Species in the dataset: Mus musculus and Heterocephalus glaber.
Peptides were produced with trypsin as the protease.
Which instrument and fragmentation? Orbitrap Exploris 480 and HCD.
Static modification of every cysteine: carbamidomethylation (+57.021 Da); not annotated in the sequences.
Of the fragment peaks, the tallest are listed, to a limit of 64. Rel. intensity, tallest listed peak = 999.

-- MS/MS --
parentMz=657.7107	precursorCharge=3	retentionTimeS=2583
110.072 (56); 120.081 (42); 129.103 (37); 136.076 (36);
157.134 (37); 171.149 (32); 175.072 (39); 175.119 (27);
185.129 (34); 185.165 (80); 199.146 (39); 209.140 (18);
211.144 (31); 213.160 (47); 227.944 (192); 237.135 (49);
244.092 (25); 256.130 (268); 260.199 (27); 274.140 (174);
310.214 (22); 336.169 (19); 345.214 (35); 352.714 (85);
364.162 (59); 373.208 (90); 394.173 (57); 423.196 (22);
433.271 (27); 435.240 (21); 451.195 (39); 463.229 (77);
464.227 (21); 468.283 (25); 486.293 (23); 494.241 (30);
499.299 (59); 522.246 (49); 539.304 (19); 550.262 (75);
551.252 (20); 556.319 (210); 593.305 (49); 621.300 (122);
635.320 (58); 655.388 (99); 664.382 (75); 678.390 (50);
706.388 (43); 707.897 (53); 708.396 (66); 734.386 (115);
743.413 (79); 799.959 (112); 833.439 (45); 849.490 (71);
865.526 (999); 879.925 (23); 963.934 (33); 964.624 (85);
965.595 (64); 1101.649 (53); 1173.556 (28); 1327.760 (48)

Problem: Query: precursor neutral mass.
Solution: Evaluating 3 × (m/z − 1.00728) gives 1970.110 Da.

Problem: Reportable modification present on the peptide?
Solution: No reportable modification.

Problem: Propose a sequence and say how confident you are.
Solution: SSVVLASPEHVPLVGPVAGR
ID confidence: 90%

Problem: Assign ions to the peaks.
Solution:
110.07	imm. H
157.13	internal-LA-CO
171.15	internal-VV-CO
175.07	b2
175.12	y1
185.13	internal-LA
185.17	internal-VL-CO
199.15	internal-VV
209.14	internal-HV-CO
211.14	internal-PL
213.16	internal-VL
237.14	internal-HV
256.13	b3-H2O
274.14	b3
310.21	internal-VPL
345.21	a4
364.16	internal-PEH
373.21	b4
433.27	y9²⁺
451.20	internal-SPEH
463.23	internal-PEHV
468.28	b5-H2O
486.29	b5
499.30	y5
539.30	y6-NH3
556.32	y6
655.39	y7
664.38	y13²⁺
707.90	y14²⁺
708.40	b14²⁺
743.41	y15²⁺
799.96	y16²⁺
849.49	y17²⁺
865.53	y9
1101.65	y11
1327.76	y13

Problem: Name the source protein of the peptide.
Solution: Acyl-CoA synthetase family member 3, mitochondrial (GW7_12433, G5API9, Heterocephalus glaber), residues 143 to 162 (other genes whose proteins hold it: 1).